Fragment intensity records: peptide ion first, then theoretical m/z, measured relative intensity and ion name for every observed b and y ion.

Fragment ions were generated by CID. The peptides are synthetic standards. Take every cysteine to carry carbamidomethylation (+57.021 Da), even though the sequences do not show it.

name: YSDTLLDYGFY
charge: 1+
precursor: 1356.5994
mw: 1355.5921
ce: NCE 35
mz_values: [467.177,549.234,580.261,664.261,693.345,777.345,808.372,890.429,971.436,991.477,1028.457,1106.504,1175.526]
intensity_values: [2,2,4,3,15,10,23,3,46,2,27,1,100]
ann: ["b4","y4","b5","y5","b6","y6","b7","y7","b8","y8","b9","y9","b10"]

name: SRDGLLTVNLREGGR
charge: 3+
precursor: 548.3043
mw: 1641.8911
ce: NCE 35
mz_values: [175.119,208.598,244.140,287.656,289.162,344.198,359.167,372.206,401.220,416.189,418.204,421.740,450.754,478.762,501.278,529.273,535.304,557.820,574.306,613.354,614.362,642.357,677.875,687.390,700.386,706.386,734.897,743.405,801.433,842.473,956.516]
intensity_values: [3,3,8,4,18,4,13,3,6,2,14,1,5,2,16,17,4,21,2,15,8,61,43,1,100,2,23,36,2,7,5]
ann: ["y1","b4++","b2","y5++","y3","y6++","b3","b7++","y7++","b4","y4","b8++","y8++","b9++","y9++","b5","b10++","y10++","y5","b11++","y11++","b6","b12++","y6","y13++","b13++","b14++","b7","y7","b8","b9"]

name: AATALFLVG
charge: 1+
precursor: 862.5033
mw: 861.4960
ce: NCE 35
mz_values: [428.250,575.319,688.403,787.471]
intensity_values: [1,6,28,100]
ann: ["b5","b6","b7","b8"]

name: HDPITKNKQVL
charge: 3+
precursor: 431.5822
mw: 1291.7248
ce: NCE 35
mz_values: [132.102,231.170,232.119,244.166,253.093,282.642,301.187,346.690,350.146,359.229,365.235,403.711,463.230,467.759,472.300,487.324,520.827,531.788,564.278,578.340,581.322,601.367,692.373,729.462,830.509]
intensity_values: [10,12,3,1,96,7,3,2,14,4,12,5,31,15,2,3,100,31,15,23,70,25,4,5,5]
ann: ["y1","y2","b4++","y4++","b2","b5++","y5++","b6++","b3","y3","y6++","b7++","b4","b8++","y8++","y4","y9++","b9++","b5","y10++","b10++","y5","b6","y6","y7"]

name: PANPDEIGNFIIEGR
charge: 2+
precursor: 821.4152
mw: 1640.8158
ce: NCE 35
mz_values: [232.140,283.140,361.183,380.193,474.267,495.220,587.351,624.262,680.349,734.420,737.346,772.889,794.368,848.462,905.484,908.411,1018.568,1055.479,1147.611,1168.563,1262.638,1281.647,1359.690,1410.690,1473.733,1544.770]
intensity_values: [2,21,13,2,21,11,16,15,25,12,63,2,4,14,100,3,44,5,29,8,8,7,88,8,8,1]
ann: ["y2","b3","y3","b4","y4","b5","y5","b6","y12++","y6","b7","y14++","b8","y7","y8","b9","y9","b10","y10","b11","y11","b12","y12","b13","y13","y14"]

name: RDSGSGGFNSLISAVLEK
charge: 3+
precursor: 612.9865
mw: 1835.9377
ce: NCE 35
mz_values: [272.135,276.155,323.692,359.167,380.234,382.670,389.239,436.776,439.691,480.292,483.207,488.308,503.221,537.314,539.749,559.345,560.242,596.291,617.264,639.807,646.377,667.869,675.326,711.385,724.860,739.896,759.461,764.332,781.402,783.412,840.926,845.923,872.545,878.375,959.577,965.407,1073.620,1078.491]
intensity_values: [6,6,1,1,9,2,15,3,6,3,24,16,3,7,100,28,14,50,3,13,66,6,17,3,12,2,95,10,17,3,1,21,10,6,7,8,1,7]
ann: ["b2","y2","y6++","b3","y7++","b8++","y3","y8++","b9++","y9++","b10++","y4","b5","y10++","b11++","y5","b6","b12++","b7","b13++","y6","y13++","b14++","y14++","b15++","y15++","y7","b8","b16++","y16++","y17++","b17++","y8","b9","y9","b10","y10","b11"]

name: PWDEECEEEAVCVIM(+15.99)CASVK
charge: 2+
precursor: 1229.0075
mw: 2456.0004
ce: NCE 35
mz_values: [399.166,404.250,528.209,564.281,627.306,657.251,691.827,711.316,756.349,817.282,820.870,824.400,900.885,923.469,946.325,965.407,1029.928,1075.367,1083.500,1182.568,1204.410,1253.605,1275.447,1374.515,1382.648,1511.690,1534.546,1633.615,1640.733,1746.699,1800.764,1893.734,1929.806]
intensity_values: [7,4,6,8,2,13,2,21,2,8,2,30,2,22,10,2,2,20,100,35,23,26,30,51,16,15,10,13,9,15,10,3,6]
ann: ["b3","y4","b4","y5","y11++","b5","y12++","y6","y13++","b6","y14++","y7","y15++","y8","b7","y16++","y17++","b8","y9","y10","b9","y11","b10","b11","y12","y13","b12","b13","y14","b14","y15","b15","y16"]

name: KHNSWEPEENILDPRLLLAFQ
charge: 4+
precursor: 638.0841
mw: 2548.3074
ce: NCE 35
mz_values: [294.145,365.182,478.266,479.298,593.353,626.273,653.662,682.815,691.357,739.357,782.358,796.871,801.753,807.745,884.486,979.990,1036.532,1093.074,1128.592]
intensity_values: [21,8,5,56,5,3,8,23,46,8,5,64,100,3,3,3,18,18,97]
ann: ["y2","y3","y4","y8++","y10++","b10++","b16+++","b11++","b17+++","b12++","b6","b13++","b20+++","y20+++","y15++","b16++","b17++","b18++","b19++"]

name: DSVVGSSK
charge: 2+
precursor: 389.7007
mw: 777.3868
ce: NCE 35
mz_values: [147.113,203.066,234.145,288.671,302.135,321.177,332.187,378.198,401.203,458.225,477.267,576.335]
intensity_values: [2,18,2,6,22,3,2,57,13,1,100,44]
ann: ["y1","b2","y2","y6++","b3","y3","y7++","y4","b4","b5","y5","y6"]